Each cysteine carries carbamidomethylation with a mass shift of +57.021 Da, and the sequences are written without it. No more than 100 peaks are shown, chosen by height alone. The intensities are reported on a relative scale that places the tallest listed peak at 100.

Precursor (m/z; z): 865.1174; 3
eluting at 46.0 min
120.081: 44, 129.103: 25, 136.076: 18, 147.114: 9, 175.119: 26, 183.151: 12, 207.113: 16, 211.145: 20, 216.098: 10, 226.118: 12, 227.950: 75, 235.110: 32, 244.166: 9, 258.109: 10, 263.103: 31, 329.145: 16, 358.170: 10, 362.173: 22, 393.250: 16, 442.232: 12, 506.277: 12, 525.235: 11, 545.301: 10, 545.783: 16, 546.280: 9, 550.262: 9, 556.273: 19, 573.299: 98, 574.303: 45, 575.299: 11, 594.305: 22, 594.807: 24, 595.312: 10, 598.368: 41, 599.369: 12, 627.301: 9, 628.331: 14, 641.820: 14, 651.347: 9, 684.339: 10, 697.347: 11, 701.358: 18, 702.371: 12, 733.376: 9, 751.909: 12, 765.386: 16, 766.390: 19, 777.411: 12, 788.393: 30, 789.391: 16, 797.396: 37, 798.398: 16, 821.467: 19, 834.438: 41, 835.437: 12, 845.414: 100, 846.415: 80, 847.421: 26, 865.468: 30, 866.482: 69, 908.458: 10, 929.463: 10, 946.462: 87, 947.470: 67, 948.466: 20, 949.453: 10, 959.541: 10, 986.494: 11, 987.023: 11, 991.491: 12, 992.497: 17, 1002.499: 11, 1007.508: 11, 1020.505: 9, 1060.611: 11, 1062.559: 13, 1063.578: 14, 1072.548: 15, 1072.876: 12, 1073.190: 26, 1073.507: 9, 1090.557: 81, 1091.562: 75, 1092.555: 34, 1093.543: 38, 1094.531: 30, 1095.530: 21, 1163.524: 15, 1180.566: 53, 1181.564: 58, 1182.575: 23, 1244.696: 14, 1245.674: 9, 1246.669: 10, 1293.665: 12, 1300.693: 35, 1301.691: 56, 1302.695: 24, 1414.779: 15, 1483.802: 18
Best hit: AGEALVSHPEVPLISFTGSQPTAER (99%)
PTMs: none; Chemical formula: C114H181N31O38; Mass error: +4.6 ppm; Explained intensity: 60%; Bonds covered: 17 of 24; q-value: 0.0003; Order taken from the database: A1-E3, V6-S7, P9-E10, P21-E24
Assignments:
175.119  y1
573.299  y5
701.358  y6
788.393  y7
845.414  y8
946.462  y9
1093.543  y10
1180.566  y11
1293.665  y12
258.109  b3
329.145  b4
442.232  b5
628.331  b7
765.386  b8
991.491  b10
1090.557  b11
545.783  b11(2+)
594.305  b12(2+)
1300.693  b13
358.170  y3-17
556.273  y5-17
684.339  y6-17
1163.524  y11-17
1072.548  b11-18
1002.499  b20-17(2+)
1062.559  a11
183.151  internal-PL-28
207.113  internal-SF-28
211.145  internal-PL
216.098  internal-SQ
226.118  internal-QP
235.110  internal-SF
120.081  Imm-F
546.280  b11(2+)+i
574.303  y5+i
594.807  b12(2+)+i
595.312  b12(2+)+2i
789.391  y7+i
846.415  y8+i
847.421  y8+2i
947.470  y9+i
948.466  y9+2i
1091.562  b11+i
1181.564  y11+i
1182.575  y11+2i
1301.691  b13+i
1302.695  b13+2i
Probably co-isolated: DFVYVSQDPKDQLLLGPTYATPK [z=3] - y1 147.114, y2 244.166, b2 263.103, b3 362.173, b4 525.235, y7 777.411, y8 834.438, y10 1060.611

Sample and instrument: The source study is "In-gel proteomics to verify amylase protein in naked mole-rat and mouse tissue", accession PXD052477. Species in the dataset: Mus musculus and Heterocephalus glaber. The sample: extract: in-gel tryptic digest. Proteolysis was carried out with trypsin. Fragmentation was carried out by HCD, with Orbitrap Exploris 480 as the instrument.